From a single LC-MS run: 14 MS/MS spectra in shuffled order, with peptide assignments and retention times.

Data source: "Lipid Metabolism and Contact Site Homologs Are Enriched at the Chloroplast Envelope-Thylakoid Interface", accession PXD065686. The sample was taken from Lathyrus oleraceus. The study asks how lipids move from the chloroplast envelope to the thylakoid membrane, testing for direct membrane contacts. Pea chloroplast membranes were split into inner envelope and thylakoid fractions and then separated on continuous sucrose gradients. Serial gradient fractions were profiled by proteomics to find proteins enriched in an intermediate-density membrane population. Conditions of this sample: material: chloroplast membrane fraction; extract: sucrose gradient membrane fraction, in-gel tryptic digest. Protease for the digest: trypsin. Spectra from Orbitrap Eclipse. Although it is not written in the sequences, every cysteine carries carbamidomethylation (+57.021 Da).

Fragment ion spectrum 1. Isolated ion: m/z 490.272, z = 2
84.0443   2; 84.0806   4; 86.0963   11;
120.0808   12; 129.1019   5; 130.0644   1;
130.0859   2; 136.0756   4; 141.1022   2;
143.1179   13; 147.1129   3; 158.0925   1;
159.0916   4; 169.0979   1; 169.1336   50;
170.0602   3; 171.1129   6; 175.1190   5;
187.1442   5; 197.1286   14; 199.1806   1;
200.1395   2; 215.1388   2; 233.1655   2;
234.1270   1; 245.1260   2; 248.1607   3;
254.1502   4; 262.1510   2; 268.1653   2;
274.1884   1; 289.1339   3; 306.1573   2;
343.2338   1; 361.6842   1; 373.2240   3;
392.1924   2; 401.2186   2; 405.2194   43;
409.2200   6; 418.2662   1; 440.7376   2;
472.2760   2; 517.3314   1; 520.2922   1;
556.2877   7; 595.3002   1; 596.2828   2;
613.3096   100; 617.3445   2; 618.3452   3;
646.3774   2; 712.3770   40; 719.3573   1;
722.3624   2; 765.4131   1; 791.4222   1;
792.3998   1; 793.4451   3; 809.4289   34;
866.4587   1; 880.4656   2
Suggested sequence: VAPVGFFSR - confident, 99%
Ions assigned: 613.3096 y5; 169.1336 int PV-CO; 405.2194 y7^2+; 712.3770 y6; 809.4289 y7; 197.1286 int PV; 143.1179 a2; 120.0808 imm F; 556.2877 y4; 171.1129 b2; 409.2200 y3; 175.1190 y1; 254.1502 int PVG; 880.4656 y8; 392.1924 y3-NH3; 245.1260 y2-NH3; 596.2828 y5-NH3; 440.7376 y8^2+; 141.1022 int AP-CO; 262.1510 y2; 268.1653 b3; 401.2186 int PVGF; 169.0979 int AP; 595.3002 y5-H2O; 158.0925 y1-NH3; 792.3998 y7-NH3; 791.4222 y7-H2O
Recorded at 71.6 min

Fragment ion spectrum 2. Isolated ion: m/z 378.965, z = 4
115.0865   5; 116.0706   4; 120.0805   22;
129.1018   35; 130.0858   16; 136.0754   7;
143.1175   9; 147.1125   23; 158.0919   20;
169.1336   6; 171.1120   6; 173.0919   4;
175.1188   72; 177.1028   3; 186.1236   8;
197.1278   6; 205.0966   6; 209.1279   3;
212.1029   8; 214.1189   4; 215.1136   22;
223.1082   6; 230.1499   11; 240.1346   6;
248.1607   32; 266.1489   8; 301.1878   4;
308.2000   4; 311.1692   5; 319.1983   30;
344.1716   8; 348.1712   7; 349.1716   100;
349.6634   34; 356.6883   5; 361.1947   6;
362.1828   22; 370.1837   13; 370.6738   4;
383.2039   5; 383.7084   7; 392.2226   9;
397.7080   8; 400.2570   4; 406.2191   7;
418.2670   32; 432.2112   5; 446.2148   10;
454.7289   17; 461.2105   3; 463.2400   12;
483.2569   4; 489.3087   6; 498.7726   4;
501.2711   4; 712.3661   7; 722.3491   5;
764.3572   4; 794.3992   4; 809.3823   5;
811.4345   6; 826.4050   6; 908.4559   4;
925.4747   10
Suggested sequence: KEKDPNVNVAVATK - confident, 99%
Ions assigned: 129.1018 y1-H2O; 248.1607 y2; 418.2670 y4; 319.1983 y3; 147.1125 y1; 454.7289 b8-NH3^2+; 130.0858 y1-NH3; 463.2400 b8^2+; 230.1499 a2; 925.4747 b8; 397.7080 b7-NH3^2+; 712.3661 b6; 348.1712 b6-NH3^2+; 406.2191 b7^2+; 811.4345 b7; 240.1346 b2-H2O; 489.3087 y5; 356.6883 b6^2+; 908.4559 b8-NH3; 501.2711 b4; 400.2570 y4-H2O; 301.1878 y3-H2O; 116.0706 y2-NH3^2+; 794.3992 b7-NH3; 483.2569 b4-H2O
Recorded at 17.1 min

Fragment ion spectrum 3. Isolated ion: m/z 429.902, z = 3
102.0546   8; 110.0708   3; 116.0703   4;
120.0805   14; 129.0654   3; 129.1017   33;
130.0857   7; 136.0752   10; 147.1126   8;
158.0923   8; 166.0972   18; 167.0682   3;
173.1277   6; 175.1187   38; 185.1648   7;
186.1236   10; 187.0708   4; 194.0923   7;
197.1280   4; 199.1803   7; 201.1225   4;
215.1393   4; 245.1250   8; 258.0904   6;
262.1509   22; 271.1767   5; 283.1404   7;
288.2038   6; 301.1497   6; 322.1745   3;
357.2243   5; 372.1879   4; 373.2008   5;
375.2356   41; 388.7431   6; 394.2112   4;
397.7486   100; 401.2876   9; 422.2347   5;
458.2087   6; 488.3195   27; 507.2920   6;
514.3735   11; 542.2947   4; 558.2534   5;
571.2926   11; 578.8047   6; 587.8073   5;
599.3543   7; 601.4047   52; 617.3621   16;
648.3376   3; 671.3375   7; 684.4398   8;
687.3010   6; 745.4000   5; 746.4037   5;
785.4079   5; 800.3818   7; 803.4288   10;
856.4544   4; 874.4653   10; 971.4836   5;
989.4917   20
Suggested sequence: IGKDAGEELLSR - confident, 99%
Ions assigned: 375.2356 y3; 175.1187 y1; 488.3195 y4; 262.1509 y2; 989.4917 y9; 617.3621 y5; 874.4653 y8; 803.4288 y7; 102.0546 imm E; 245.1250 y2-NH3; 158.0923 y1-NH3; 599.3543 y5-H2O; 800.3818 b8; 671.3375 b7; 301.1497 int GKD; 578.8047 y11-H2O^2+; 971.4836 y9-H2O; 746.4037 y6; 373.2008 y10^3+; 587.8073 y11^2+; 357.2243 y3-H2O; 542.2947 b6; 856.4544 y8-H2O; 372.1879 int GKDA
Recorded at 36.0 min

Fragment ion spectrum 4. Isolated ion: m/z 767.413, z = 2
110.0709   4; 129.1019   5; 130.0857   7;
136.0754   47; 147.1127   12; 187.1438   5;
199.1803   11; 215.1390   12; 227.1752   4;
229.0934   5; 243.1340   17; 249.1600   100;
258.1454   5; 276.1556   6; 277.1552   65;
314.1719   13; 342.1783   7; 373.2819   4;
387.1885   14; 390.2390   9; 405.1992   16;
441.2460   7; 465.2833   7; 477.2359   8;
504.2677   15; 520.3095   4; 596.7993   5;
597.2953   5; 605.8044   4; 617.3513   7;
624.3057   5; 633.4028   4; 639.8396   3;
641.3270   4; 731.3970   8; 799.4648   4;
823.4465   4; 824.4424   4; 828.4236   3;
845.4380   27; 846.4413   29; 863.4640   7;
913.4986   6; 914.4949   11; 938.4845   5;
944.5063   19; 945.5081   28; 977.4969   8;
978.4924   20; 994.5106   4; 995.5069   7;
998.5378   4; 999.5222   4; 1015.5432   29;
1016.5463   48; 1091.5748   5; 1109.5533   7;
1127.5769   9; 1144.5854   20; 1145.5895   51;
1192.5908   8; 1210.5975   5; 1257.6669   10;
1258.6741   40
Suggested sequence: LYLEAVNNLVEEK - confident, 99%
Ions assigned: 249.1600 a2; 277.1552 b2; 136.0754 imm Y; 1258.6741 b11; 846.4413 y7 M+1; 1015.5432 y9; 845.4380 y7; 1144.5854 y10; 944.5063 y8; 243.1340 int LE; 405.1992 y3; 504.2677 y4; 387.1885 y3-H2O; 314.1719 int LEA; 147.1127 y1; 215.1390 int LE-CO; 1257.6669 y11; 390.2390 b3; 731.3970 y6; 477.2359 int YLEA; 342.1783 int NNL; 130.0857 y1-NH3; 617.3513 y5; 441.2460 int VNNL; 276.1556 y2; 129.1019 y1-H2O; 229.0934 int NN; 258.1454 y2-H2O
Probable co-eluting peptide: IITHPNFNGNTLDNDIM(+15.99)LIK, 3+, precursor 767.06. Ions: 227.1752 b2; 373.2819 y3; 465.2833 b4; 633.4028 y5; 823.4465 b7; 977.4969 y8; 994.5106 b9
Recorded at 81.5 min

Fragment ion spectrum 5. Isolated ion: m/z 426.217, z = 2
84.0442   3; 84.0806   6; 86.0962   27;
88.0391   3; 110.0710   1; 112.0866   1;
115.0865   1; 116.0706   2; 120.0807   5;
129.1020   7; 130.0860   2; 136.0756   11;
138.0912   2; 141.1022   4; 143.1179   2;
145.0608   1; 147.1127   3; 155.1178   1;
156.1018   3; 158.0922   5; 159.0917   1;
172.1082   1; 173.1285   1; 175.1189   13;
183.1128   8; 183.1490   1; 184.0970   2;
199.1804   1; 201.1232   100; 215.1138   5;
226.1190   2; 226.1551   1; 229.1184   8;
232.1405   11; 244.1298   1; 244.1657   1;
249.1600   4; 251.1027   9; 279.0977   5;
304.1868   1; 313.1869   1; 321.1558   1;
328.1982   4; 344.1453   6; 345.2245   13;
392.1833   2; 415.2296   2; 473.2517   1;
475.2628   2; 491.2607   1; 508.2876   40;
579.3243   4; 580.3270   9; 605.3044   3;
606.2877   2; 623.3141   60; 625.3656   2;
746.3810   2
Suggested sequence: DLDYIGR - confident, 99%
Ions assigned: 201.1232 a2; 623.3141 y5; 508.2876 y4; 86.0962 imm L/I; 345.2245 y3; 175.1189 y1; 136.0756 imm Y; 232.1405 y2; 251.1027 int DY-CO; 229.1184 b2; 344.1453 b3; 279.0977 int DY; 158.0922 y1-NH3; 215.1138 y2-NH3; 328.1982 y3-NH3; 605.3044 y5-H2O; 88.0391 a1; 606.2877 y5-NH3; 392.1833 int LDY; 491.2607 y4-NH3; 112.0866 imm R-NH3
Recorded at 42.0 min

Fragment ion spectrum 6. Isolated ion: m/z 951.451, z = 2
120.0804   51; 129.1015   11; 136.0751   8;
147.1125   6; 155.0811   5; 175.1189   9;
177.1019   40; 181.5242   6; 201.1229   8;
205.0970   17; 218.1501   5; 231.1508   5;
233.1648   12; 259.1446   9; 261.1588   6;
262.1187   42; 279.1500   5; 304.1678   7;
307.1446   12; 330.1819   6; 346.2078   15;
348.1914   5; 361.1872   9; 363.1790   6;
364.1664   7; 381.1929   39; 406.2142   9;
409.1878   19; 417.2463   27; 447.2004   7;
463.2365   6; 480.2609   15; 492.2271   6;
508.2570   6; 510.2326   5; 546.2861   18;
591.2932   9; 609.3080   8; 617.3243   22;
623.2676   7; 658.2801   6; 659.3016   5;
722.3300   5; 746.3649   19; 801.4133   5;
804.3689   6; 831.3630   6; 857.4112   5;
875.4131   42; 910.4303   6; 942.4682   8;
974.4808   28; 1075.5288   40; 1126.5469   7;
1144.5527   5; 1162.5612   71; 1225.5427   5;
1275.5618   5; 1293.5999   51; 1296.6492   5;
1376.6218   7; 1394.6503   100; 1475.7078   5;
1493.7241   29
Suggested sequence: GFGFVTMSTVEEAEAGAAK - confident, 99%
Ions assigned: 1394.6503 y14; 1162.5612 y12; 120.0804 imm F; 1293.5999 y13; 262.1187 b3; 875.4131 y9; 177.1019 a2; 1075.5288 y11; 381.1929 a4; 1493.7241 y15; 974.4808 y10; 417.2463 y5; 617.3243 y7; 409.1878 b4; 746.3649 y8; 546.2861 y6; 205.0970 b2; 480.2609 a5; 346.2078 y4; 129.1015 y1-H2O; 591.2932 b6-H2O; 609.3080 b6; 201.1229 y2-NH3; 304.1678 int GFV; 330.1819 int FVT-H2O; 147.1125 y1; 508.2570 b5; 1475.7078 y15-H2O; 1144.5527 y12-H2O; 722.3300 b7-H2O; 218.1501 y2; 348.1914 int FVT
Recorded at 86.8 min

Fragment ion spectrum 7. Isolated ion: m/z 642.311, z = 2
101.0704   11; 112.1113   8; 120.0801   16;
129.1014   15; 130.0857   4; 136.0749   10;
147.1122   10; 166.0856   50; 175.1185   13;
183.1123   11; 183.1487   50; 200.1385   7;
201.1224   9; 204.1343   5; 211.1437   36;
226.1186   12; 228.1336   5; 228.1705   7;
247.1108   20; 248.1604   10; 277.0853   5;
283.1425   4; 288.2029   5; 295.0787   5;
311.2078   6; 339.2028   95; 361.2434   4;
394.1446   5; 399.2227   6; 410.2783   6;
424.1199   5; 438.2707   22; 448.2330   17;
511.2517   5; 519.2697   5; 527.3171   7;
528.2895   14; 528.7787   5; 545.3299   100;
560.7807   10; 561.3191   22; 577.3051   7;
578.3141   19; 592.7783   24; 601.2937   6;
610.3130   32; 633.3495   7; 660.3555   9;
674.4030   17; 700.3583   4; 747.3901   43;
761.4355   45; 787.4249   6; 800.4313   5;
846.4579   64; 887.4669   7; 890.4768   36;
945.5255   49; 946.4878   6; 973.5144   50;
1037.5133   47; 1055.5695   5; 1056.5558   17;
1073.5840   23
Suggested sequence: VM(+15.99)M(+15.99)ESLLCLR - confident, 99%
Ions assigned: 973.5144 y8-CH4SO; 1037.5133 y8; 761.4355 y6; 890.4768 y7; 610.3130 precursor-CH4SO^2+; 592.7783 y9^2+; 561.3191 y4; 247.1108 b2; 448.2330 y3; 674.4030 y5; 175.1185 y1; 183.1123 b2-CH4SO; 560.7807 y9-CH4SO^2+; 394.1446 b3; 288.2029 y2; 424.1199 int M(+15.99)M(+15.99)E
Recorded at 61.4 min

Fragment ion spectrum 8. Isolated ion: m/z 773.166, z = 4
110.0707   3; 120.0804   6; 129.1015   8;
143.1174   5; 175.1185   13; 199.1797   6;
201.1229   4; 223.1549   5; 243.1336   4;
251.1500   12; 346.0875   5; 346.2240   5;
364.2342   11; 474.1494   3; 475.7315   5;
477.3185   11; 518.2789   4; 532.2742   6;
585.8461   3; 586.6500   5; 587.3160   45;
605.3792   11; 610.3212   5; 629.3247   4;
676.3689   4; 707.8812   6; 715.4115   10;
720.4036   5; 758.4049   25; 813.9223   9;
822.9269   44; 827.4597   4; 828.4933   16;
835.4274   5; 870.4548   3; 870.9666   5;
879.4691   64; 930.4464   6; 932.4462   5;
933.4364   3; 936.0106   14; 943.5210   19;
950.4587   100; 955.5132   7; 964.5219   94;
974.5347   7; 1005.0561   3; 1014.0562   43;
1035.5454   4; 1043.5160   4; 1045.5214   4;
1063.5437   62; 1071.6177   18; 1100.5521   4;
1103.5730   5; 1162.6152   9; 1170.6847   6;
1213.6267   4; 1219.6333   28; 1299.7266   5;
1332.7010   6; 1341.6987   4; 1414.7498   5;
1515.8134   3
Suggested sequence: HLILQDDDIVGILETDEVKDLKPLSDR - confident, 99%
Ions assigned: 950.4587 b8; 964.5219 y17^2+; 879.4691 y15^2+; 1063.5437 b9; 587.3160 y5; 822.9269 y14^2+; 1014.0562 y18^2+; 1219.6333 b11; 758.4049 y13^2+; 943.5210 y8; 1071.6177 y9; 828.4933 y7; 936.0106 y16^2+; 175.1185 y1; 251.1500 b2; 605.3792 b5; 477.3185 b4; 364.2342 b3; 715.4115 y6; 1162.6152 b10; 813.9223 y14-H2O^2+; 955.5132 y17-H2O^2+; 707.8812 y12^2+; 1170.6847 y10; 532.2742 b9^2+; 223.1549 a2; 475.7315 b8^2+; 835.4274 b7; 1414.7498 y12; 1299.7266 y11; 586.6500 y15^3+; 610.3212 b11^2+; 932.4462 b8-H2O; 720.4036 b6; 346.2240 b3-H2O; 346.0875 int DDD; 1035.5454 a9; 243.1336 int LE; 201.1229 int LS; 676.3689 y18^3+; 474.1494 int QDDD; 585.8461 y10^2+; 1515.8134 y13; 870.4548 y15-H2O^2+; 933.4364 b8-NH3; 110.0707 imm H; 1005.0561 y18-H2O^2+
Recorded at 101.4 min

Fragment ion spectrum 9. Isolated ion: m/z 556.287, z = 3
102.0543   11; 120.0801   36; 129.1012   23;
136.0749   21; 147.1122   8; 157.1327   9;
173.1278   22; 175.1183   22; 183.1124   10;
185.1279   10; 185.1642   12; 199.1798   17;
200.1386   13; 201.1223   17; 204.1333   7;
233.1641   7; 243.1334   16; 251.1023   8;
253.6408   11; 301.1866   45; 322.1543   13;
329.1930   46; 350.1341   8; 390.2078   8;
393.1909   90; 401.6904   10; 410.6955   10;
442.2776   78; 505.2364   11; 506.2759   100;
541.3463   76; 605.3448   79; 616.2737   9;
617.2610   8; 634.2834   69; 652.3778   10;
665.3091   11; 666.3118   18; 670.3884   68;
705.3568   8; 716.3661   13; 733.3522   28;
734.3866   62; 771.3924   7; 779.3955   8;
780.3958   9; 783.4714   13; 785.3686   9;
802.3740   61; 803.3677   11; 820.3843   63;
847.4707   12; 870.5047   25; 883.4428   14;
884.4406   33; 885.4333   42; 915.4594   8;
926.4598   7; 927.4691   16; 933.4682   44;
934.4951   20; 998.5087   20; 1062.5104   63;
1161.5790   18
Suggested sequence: KFENDVSLEVIAM(+15.99)R - confident, 99%
Ions assigned: 506.2759 y4; 393.1909 y3; 605.3448 y5; 442.2776 y4-CH4SO; 541.3463 y5-CH4SO; 634.2834 b5; 670.3884 y6-CH4SO; 1062.5104 b9; 820.3843 b7; 734.3866 y6; 802.3740 b7-H2O; 329.1930 y3-CH4SO; 933.4682 b8; 120.0801 imm F; 733.3522 b6; 870.5047 y8-CH4SO; 173.1278 int SL-CO; 175.1183 y1; 934.4951 y8; 1161.5790 b10; 201.1223 int SL; 243.1334 int LE; 783.4714 y7-CH4SO; 322.1543 y2; 847.4707 y7; 253.6408 y4^2+; 102.0543 imm E; 183.1124 int SL-H2O; 401.6904 b7-H2O^2+; 410.6955 b7^2+; 185.1279 int IA; 616.2737 b5-H2O; 157.1327 int IA-CO; 915.4594 b8-H2O; 705.3568 a6; 617.2610 b5-NH3
Recorded at 64.3 min

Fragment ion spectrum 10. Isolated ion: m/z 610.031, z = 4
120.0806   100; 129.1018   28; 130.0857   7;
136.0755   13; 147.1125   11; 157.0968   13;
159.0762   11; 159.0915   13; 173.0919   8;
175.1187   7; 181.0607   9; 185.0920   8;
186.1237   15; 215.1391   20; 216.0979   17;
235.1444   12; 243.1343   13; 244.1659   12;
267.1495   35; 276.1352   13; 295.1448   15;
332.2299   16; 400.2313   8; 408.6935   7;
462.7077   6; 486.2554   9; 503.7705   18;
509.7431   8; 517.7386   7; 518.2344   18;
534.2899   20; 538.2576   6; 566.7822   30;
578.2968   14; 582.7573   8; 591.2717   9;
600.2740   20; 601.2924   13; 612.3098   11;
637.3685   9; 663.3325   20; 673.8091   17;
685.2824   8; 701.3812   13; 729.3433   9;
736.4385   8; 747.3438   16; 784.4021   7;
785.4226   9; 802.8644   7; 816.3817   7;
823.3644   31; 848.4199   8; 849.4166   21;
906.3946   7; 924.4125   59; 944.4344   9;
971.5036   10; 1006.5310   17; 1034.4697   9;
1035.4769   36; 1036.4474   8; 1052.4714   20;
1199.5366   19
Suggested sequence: IEKDENSQFFFQTCESDGKK - confident, 99%
Ions assigned: 120.0806 imm F; 924.4125 y8; 267.1495 int FF-CO; 823.3644 y7; 129.1018 y1-H2O; 1052.4714 y9; 663.3325 y6; 600.2740 y10^2+; 215.1391 a2; 534.2899 y5; 1199.5366 y10; 216.0979 int SQ; 673.8091 y11^2+; 332.2299 y3; 747.3438 y12^2+; 295.1448 int FF; 186.1237 int GK; 243.1343 b2; 276.1352 int QF; 147.1125 y1; 944.4344 b8; 729.3433 b6; 1034.4697 y9-H2O; 591.2717 y10-H2O^2+; 486.2554 b4; 802.8644 y13-NH3^2+; 130.0857 y1-NH3; 906.3946 y8-H2O; 816.3817 b7; 517.7386 y9-H2O^2+; 408.6935 b7^2+; 462.7077 y8^2+
Recorded at 46.2 min

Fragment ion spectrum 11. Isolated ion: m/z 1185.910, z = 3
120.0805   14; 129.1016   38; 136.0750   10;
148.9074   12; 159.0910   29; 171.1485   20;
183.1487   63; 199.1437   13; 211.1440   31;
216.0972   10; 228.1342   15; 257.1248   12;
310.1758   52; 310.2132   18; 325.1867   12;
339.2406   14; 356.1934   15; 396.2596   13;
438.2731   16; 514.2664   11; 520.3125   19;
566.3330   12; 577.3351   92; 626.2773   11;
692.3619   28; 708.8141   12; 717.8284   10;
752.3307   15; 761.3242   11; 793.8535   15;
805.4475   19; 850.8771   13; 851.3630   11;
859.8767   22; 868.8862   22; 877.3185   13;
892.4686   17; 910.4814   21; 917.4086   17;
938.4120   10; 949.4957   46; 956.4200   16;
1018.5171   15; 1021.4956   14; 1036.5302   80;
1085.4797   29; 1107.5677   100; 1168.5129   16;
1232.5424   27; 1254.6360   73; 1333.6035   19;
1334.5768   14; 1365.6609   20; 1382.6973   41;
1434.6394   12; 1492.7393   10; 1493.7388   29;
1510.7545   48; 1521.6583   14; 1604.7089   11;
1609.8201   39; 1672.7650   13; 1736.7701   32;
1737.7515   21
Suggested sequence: VVWEGM(+15.99)THEFTTSTNPIVQQFASGSLDGPIKY - confident, 99%
Ions assigned: 1107.5677 y11; 577.3351 y5; 1036.5302 y10; 1254.6360 y12; 183.1487 int PI-CO; 310.1758 y2; 1510.7545 y14; 949.4957 y9; 1382.6973 y13; 1609.8201 y15; 1736.7701 b15; 211.1440 int PI; 1493.7388 y14-NH3; 159.0910 imm W; 1085.4797 b9; 692.3619 y6; 1232.5424 b10; 859.8767 b15-H2O^2+; 868.8862 b15^2+; 910.4814 y17^2+; 171.1485 a2; 1365.6609 y13-NH3; 805.4475 y7; 1333.6035 b11; 520.3125 y4; 310.2132 int PIV; 917.4086 b16^2+; 892.4686 y8; 438.2731 int PIVQ; 956.4200 b8; 1018.5171 y10-H2O; 752.3307 b13-H2O^2+; 228.1342 int VQ; 356.1934 int VQQ; 120.0805 imm F; 339.2406 int PIK; 1521.6583 b13; 1672.7650 b15-CH4SO; 396.2596 int GPIK; 199.1437 b2; 257.1248 int QQ; 566.3330 int PIVQQ; 325.1867 int NPI; 708.8141 b12-H2O^2+; 1434.6394 b12; 1604.7089 b14-H2O; 514.2664 b4; 216.0972 int TN; 717.8284 b12^2+; 136.0750 imm Y; 1492.7393 y14-H2O; 938.4120 b8-H2O
Recorded at 101.1 min

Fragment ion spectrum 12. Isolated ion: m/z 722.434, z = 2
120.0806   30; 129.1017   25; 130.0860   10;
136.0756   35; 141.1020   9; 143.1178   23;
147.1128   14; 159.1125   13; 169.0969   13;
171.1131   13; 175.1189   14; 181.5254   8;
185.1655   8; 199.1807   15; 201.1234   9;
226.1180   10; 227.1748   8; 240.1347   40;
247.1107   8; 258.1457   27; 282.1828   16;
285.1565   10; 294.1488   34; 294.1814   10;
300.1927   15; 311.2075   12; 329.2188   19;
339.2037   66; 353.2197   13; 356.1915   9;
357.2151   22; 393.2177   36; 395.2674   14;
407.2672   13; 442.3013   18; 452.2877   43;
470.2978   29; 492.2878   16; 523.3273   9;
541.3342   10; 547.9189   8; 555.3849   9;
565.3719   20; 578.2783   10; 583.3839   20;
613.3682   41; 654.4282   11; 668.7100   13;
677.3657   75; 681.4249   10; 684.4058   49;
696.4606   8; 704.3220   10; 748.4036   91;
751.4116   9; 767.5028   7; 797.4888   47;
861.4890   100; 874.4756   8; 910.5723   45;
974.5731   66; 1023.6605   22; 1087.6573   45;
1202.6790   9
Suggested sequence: GLSVLILAGQVVM(+15.99)K - confident, 99%
Ions assigned: 861.4890 y8; 748.4036 y7; 677.3657 y6; 974.5731 y9; 339.2037 b4-H2O; 684.4058 y7-CH4SO; 797.4888 y8-CH4SO; 910.5723 y9-CH4SO; 1087.6573 y10; 452.2877 b5-H2O; 613.3682 y6-CH4SO; 240.1347 b3-H2O; 393.2177 y3; 294.1488 y2; 470.2978 b5; 258.1457 b3; 129.1017 y1-H2O; 143.1178 a2; 357.2151 b4; 1023.6605 y10-CH4SO; 565.3719 b6-H2O; 583.3839 b6; 329.2188 a4; 442.3013 a5; 282.1828 int LSV-H2O; 492.2878 y4; 199.1807 int LI-CO; 300.1927 int LSV; 147.1128 y1; 171.1131 b2; 130.0860 y1-NH3; 285.1565 int GQV; 555.3849 a6; 201.1234 int LS; 356.1915 int AGQV; 247.1107 int VM(+15.99); 227.1748 int LI; 696.4606 b7; 767.5028 b8
Recorded at 93.4 min

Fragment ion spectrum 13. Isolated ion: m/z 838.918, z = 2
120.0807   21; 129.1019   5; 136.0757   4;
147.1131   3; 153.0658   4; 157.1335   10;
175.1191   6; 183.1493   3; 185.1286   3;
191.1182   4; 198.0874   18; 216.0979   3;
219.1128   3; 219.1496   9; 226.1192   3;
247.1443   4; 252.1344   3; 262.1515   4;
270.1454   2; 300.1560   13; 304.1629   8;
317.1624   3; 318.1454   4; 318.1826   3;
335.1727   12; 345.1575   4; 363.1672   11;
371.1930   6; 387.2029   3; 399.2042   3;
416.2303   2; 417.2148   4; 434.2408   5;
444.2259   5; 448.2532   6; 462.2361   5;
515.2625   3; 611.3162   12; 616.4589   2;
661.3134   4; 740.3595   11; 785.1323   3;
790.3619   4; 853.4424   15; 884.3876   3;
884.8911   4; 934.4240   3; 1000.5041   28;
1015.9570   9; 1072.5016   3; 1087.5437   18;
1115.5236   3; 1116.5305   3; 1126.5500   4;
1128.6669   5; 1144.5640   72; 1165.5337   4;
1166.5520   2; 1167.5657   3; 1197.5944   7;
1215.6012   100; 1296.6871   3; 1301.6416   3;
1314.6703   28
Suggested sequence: GSAFVAGSFLEYSVSR - confident, 99%
Ions assigned: 1215.6012 y11; 1144.5640 y10; 1314.6703 y12; 1000.5041 y8; 120.0807 imm F; 1087.5437 y9; 198.0874 b3-H2O; 853.4424 y7; 611.3162 y5; 335.1727 a4; 740.3595 y6; 363.1672 b4; 219.1496 int FV-CO; 1197.5944 y11-H2O; 175.1191 y1; 448.2532 y4; 434.2408 a5; 444.2259 b5-H2O; 462.2361 b5; 1126.5500 y10-H2O; 345.1575 b4-H2O; 136.0757 imm Y; 247.1443 int FV; 191.1182 int AF-CO; 262.1515 y2; 515.2625 b6-H2O; 318.1826 int AFV; 216.0979 b3; 219.1128 int AF
Recorded at 87.2 min

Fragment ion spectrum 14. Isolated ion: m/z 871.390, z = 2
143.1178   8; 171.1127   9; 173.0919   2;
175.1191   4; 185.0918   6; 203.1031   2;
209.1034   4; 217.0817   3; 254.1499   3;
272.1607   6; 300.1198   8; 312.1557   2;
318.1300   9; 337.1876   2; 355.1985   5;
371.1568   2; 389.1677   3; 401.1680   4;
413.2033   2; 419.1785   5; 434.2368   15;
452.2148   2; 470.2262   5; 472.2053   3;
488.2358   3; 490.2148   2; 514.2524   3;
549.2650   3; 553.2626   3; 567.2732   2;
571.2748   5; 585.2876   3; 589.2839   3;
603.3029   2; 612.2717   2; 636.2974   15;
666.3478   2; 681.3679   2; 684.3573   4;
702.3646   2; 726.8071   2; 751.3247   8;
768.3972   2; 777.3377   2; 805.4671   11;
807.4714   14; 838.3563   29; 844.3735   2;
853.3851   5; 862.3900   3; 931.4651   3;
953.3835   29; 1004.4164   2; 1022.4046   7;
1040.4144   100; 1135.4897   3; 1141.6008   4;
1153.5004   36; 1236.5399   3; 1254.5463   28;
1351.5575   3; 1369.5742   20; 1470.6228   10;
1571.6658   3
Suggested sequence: VATTDTLSDSDSDSTAR - confident, 99%
Ions assigned: 1040.4144 y10; 1153.5004 y11; 838.3563 y8; 953.3835 y9; 1254.5463 y12; 1369.5742 y13; 434.2368 y4; 636.2974 y6; 1470.6228 y14; 171.1127 b2; 318.1300 int TTD; 143.1178 a2; 300.1198 int TTD-H2O; 751.3247 y7; 1022.4046 y10-H2O; 272.1607 b3; 185.0918 int TT-H2O; 355.1985 b4-H2O; 571.2748 b6-H2O; 419.1785 int TTDT; 470.2262 b5-H2O; 175.1191 y1; 684.3573 b7-H2O; 254.1499 b3-H2O; 389.1677 int ATTD; 589.2839 b6; 1351.5575 y13-H2O; 862.3900 precursor-H2O^2+; 1571.6658 y15; 488.2358 b5; 1236.5399 y12-H2O; 217.0817 int TD; 549.2650 y5; 1135.4897 y11-H2O; 173.0919 int AT; 777.3377 y15-H2O^2+; 203.1031 int TT; 726.8071 y14-H2O^2+; 702.3646 b7
Recorded at 25.9 min